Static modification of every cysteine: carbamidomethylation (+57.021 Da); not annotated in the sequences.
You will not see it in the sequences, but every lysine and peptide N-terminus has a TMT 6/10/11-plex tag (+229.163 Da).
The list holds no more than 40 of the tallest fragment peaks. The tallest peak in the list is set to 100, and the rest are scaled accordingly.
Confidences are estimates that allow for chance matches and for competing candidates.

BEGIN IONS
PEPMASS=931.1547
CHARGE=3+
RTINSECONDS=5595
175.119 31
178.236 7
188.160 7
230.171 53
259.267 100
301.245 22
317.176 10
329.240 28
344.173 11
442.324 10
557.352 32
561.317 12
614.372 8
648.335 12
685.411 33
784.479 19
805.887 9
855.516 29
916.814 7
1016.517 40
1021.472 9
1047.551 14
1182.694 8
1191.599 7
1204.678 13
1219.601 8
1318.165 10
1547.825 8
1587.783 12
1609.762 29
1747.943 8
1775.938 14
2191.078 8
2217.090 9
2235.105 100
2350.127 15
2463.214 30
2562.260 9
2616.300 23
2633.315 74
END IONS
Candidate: VLDGAVAVLDAQSGVEPQTETVWR, carrying a sodium ion in place of a proton (+21.982 Da) at an undetermined site
Confidence in the match: 0.90
Alternative assignments: none
From protein: Elongation factor G (fusA, P80868)
Annotated peaks: 175.12 = y1 | 230.17 = cleaved tag | 301.25 = a1 | 329.24 = b1 | 344.17 = y2-NH3 | 442.32 = b2 | 557.35 = b3 | 561.32 = y4 | 614.37 = b4 | 685.41 = b5 | 784.48 = b6 | 855.52 = b7 | 1016.52 = y8 | 1204.68 = b10 | 1547.83 = b14 | 1587.78 = y14 | 1747.94 = a16 | 1775.94 = b16 | 2217.09 = y21-H2O | 2235.11 = y21 | 2350.13 = y22 | 2463.21 = y23

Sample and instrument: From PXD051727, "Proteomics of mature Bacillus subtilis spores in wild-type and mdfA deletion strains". The specimen is from Bacillus subtilis PY79. Recorded for this sample: strain: PY79; material: mature spores; extract: high pH reversed-phase peptide fraction; fraction: 4. The proteins underwent trypsin digestion. Which instrument? Orbitrap Fusion.